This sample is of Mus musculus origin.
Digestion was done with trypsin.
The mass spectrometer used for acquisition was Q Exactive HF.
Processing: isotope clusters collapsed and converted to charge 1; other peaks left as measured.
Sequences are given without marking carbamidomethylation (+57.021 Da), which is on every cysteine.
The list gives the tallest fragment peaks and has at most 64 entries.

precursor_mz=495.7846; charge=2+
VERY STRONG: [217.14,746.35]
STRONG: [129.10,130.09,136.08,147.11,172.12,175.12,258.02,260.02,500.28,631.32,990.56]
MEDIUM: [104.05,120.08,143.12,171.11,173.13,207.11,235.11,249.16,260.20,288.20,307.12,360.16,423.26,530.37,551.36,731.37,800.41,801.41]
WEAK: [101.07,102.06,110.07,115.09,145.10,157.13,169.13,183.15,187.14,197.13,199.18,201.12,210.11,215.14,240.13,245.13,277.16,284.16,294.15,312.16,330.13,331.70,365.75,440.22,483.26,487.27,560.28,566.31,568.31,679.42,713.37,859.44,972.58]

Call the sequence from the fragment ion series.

Precursor m/z = 495.7846, charge = 2+, neutral mass = 989.555 Da.

We read the y series from the C-terminus, starting from water plus a proton (19.018):
y1 147.11: +128.09 = K
y2 260.20: +113.09 = L/I
y3 423.26: +163.06 = Y
y4 551.36: +128.10 = K
y5 679.42: +128.06 = Q
Step from the last y ion to MH+: 311.14 = residues not identified by this step

b fragments, read from the N-terminus, starting with one proton (1.007):
b? 312.16: +311.15 = residues not identified by this step
b? 440.22: +128.06 = Q
b? 568.31: +128.09 = K
b? 731.37: +163.06 = Y
What is left from the last b ion to MH+ less water: 241.18 = a gap that fits K + L/I (order open)

The steps fix [gap 311.15]QKYLK, where a mass stands for residues that they leave open. L is written for L/I.

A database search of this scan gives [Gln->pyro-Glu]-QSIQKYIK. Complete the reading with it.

Gap 311.15 -> [Gln->pyro-Glu]-QSI (311.148)
Total: 989.555 Da calculated, 989.555 Da from the precursor.

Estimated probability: 0.99
Ion assignments: y1 +K at 147.11; y2 +I at 260.20; y3 +Y at 423.26; y4 +K at 551.36; y5 +Q at 679.42; b3 +[Gln->pyro-Glu]-QSI at 312.16; b4 +Q at 440.22; b5 +K at 568.31; b6 +Y at 731.37; y1-H2O at 129.10; y1-NH3 at 130.09; y5-NH3++ at 331.70; b3-H2O at 294.15; b6-H2O at 713.37; a3 at 284.16; p-NH3++ at 487.27; p at 990.56; Q immonium at 101.07; Y immonium at 136.08